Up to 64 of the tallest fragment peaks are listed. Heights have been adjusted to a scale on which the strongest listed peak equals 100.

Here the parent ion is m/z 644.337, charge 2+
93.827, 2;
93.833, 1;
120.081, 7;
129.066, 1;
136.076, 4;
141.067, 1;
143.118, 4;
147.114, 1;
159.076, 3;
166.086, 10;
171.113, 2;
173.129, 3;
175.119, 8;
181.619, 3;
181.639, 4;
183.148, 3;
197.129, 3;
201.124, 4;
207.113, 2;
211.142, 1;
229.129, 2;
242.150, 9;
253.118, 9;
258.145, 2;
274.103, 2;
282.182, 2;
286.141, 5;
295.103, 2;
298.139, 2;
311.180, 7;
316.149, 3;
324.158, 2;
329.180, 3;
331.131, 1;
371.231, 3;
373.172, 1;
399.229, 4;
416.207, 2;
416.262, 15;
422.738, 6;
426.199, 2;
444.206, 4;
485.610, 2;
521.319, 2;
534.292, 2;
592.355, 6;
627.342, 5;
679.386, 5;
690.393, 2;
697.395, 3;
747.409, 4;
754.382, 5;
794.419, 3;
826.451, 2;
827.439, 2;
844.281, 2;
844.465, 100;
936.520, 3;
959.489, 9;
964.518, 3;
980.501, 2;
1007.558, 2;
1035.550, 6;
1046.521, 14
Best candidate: AGLSDPGRPIASF
Confidence: firm, 99%
Other possibilities: none
Modifications: none
Monoisotopic mass: 1286.6619 Da
Matched intensity: 75%
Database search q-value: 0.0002
Precursor neutral mass: 1286.659 Da
Order not shown by the fragments: A1-G2, P9-I10
Fragment assignments: 844.47 is y8 | 1046.52 is y10 | 166.09 is y1 | 959.49 is y9 | 242.15 is b3 | 253.12 is y2 | 311.18 is internal-PGR | 120.08 is imm F | 422.74 is y8^2 | 592.36 is internal-PGRPIA | 1035.55 is b11 | 754.38 is b8 | 201.12 is internal-LS | 444.21 is b5 | 143.12 is internal-GL-CO | 747.41 is y7 | 329.18 is b4 | 936.52 is a10 | 316.15 is internal-LSD | 183.15 is internal-PI-CO | 964.52 is b10 | 159.08 is internal-AS | 173.13 is internal-LS-CO | 826.45 is y8-H2O | 426.20 is b5-H2O | 171.11 is internal-GL | 258.15 is internal-GLS | 521.32 is internal-PGRPI | 534.29 is y5 | 282.18 is internal-PIA | 1007.56 is a11 | 324.16 is y3 | 827.44 is y8-NH3 | 298.14 is internal-LSD-H2O | 690.39 is y6 | 211.14 is internal-PI | 373.17 is internal-GLSD | 129.07 is b2 | 141.07 is internal-AS-H2O

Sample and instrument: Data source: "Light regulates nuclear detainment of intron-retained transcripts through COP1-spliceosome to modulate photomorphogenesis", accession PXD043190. The sample was taken from Arabidopsis thaliana. Recorded for this sample: genotype: DCS2 overexpression (YFP tag); treatment: immunoprecipitation bait DCS2 (YFP tag). Proteins were proteolysed with trypsin. Instrument and fragmentation method: Orbitrap Fusion, HCD.